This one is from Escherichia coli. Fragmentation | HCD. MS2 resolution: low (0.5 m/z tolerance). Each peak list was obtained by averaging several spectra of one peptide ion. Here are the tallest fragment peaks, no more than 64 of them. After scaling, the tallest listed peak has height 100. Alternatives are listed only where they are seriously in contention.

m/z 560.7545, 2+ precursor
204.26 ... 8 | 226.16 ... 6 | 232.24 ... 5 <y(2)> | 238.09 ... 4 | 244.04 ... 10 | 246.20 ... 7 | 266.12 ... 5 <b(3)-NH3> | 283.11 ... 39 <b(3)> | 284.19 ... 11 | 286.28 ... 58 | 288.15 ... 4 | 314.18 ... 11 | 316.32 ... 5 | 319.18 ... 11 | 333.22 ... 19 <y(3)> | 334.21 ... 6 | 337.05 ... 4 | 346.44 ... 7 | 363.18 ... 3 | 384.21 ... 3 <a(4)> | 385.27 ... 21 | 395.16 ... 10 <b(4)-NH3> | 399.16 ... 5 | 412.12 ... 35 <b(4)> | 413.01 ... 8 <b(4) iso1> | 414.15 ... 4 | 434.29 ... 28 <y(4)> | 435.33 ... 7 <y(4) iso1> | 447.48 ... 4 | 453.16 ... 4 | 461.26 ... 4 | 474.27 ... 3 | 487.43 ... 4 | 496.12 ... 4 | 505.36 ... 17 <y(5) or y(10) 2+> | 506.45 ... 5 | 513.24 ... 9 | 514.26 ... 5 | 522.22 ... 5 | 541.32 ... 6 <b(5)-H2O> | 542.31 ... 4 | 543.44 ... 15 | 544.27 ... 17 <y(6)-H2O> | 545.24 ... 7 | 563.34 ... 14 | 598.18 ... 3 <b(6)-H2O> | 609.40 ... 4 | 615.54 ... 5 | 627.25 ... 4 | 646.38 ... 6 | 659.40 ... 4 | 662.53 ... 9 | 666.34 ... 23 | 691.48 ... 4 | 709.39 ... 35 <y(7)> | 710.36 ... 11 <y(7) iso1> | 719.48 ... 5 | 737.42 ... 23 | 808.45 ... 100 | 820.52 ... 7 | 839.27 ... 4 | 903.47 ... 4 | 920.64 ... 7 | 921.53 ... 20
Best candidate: Q(pyro)GNEFGATTGR (confidence 99%)
Formula: C46H69N15O18
Backbone bonds with an ion: 5 of 10
Taxon: Escherichia coli
Order not shown by the fragments: Q1-N3, F5-A7, G10-R11